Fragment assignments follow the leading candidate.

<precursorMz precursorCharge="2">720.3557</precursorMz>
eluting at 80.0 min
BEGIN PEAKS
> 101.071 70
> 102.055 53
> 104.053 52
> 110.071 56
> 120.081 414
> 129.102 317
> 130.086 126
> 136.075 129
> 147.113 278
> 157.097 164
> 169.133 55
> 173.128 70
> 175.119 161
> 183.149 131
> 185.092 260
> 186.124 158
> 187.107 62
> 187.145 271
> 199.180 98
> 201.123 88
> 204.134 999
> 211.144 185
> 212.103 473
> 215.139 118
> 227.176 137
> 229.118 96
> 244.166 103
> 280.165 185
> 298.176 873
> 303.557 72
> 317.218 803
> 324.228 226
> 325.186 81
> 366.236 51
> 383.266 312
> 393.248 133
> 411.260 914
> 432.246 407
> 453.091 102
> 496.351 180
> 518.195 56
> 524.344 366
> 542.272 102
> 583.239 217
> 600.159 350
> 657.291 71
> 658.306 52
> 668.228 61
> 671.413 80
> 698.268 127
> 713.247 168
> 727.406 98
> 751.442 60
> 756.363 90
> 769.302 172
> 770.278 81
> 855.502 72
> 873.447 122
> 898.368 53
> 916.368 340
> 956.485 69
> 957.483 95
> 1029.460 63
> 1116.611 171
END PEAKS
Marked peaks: imm. F 120.081, y1-H2O 129.102, y1-NH3 130.086, y1 147.113, a2 157.097, internal PL-CO 183.149, b2 185.092, y2-H2O 186.124, y2-NH3 187.107, internal LL-CO 199.180, internal DL-CO 201.123, y2 204.134, internal PL 211.144, internal LL 227.176, internal DL 229.118, b3-H2O 280.165, b3 298.176, y3 317.218, internal PLL 324.228, a4 383.266, b4-H2O 393.248, b4 411.260, y4 432.246, internal ADC[+47.9847]D 453.091, a5 496.351, b5 524.344, y5 583.239, b6 671.413, y6 698.268, y7 769.302, y8-H2O 898.368, y8 916.368, y9 1029.460
Shortlist: {"SPLLIFADC[+47.9847]DLGK": "90%"}
Elemental formula: C63H102N14O22S | Error: -3.1 ppm | Intensity explained: 72% | Backbone bonds with an ion: 11 of 12 | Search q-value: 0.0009 | Precursor neutral mass: 1438.697 Da | Residues whose order the peaks leave open: S1-P2

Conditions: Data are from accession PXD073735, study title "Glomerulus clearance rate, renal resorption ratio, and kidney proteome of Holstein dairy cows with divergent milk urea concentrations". Source organism: Bos taurus. Experimental condition: strain: German Holstein; material: kidney cortex and medulla; medium: total mixed ration, 15% crude protein. The proteins were cleaved with trypsin. What were the spectra measured on? Q Exactive HF.